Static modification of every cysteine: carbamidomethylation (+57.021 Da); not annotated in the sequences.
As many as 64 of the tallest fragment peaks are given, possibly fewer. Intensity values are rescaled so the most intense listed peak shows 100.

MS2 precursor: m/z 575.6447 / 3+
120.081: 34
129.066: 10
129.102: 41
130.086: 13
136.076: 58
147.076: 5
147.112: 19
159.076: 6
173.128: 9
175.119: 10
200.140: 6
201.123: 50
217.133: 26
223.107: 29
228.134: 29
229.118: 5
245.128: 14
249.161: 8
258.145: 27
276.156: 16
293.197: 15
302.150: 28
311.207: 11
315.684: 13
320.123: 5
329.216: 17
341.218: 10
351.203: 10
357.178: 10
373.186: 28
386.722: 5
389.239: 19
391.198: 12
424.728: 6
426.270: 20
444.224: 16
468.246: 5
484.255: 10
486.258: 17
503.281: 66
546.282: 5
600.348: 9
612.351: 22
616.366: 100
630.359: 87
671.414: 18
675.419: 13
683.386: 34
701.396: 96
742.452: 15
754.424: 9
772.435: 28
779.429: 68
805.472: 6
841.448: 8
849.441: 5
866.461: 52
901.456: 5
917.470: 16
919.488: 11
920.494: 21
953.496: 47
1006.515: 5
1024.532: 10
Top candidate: KSLPFGAASSYLNLEK
P(correct): 99%
Modified residues: none; Calculated mass: 1723.9145 Da; Precursor error: -1.3 ppm; Source protein: Cyclin-dependent kinase 15 (CDK15, Q96Q40); Location: 93-108; Organism: Homo sapiens; Observed mass: 1723.912 Da; Stretches of unproven order: K1-L3, F5-G6
Ion assignments:
616.366: y5
701.396: b7
630.359: b6
779.429: y6
503.281: y4
136.076: immonium Y
866.461: y7
201.123: internal-SL
953.496: y8
129.102: y1-H2O
120.081: immonium F
683.386: b7-H2O
228.134: internal-LN
302.150: internal-PFG
373.186: internal-PFGA
772.435: b8
258.145: y2-H2O
217.133: internal-PF-CO
612.351: b6-H2O
426.270: b4
147.112: y1
389.239: y3
486.258: y4-NH3
329.216: b3
444.224: internal-PFGAA
276.156: y2
245.128: internal-PF
315.684: b6 2+
130.086: y1-NH3
391.198: internal-YLN
311.207: b3-H2O
129.066: internal-GA
1024.532: y9
351.203: b7 2+
341.218: internal-LNL
357.178: internal-NLE
173.128: internal-SL-CO
754.424: b8-H2O
841.448: b9-H2O
159.076: internal-AS
424.728: y7-H2O 2+
200.140: internal-LN-CO
1006.515: y9-H2O
468.246: y8-H2O 2+
546.282: b11-H2O 2+
849.441: y7-NH3
386.722: b8 2+

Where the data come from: This one is from Homo sapiens. Protease used: trypsin. The experiment used HCD for fragmentation.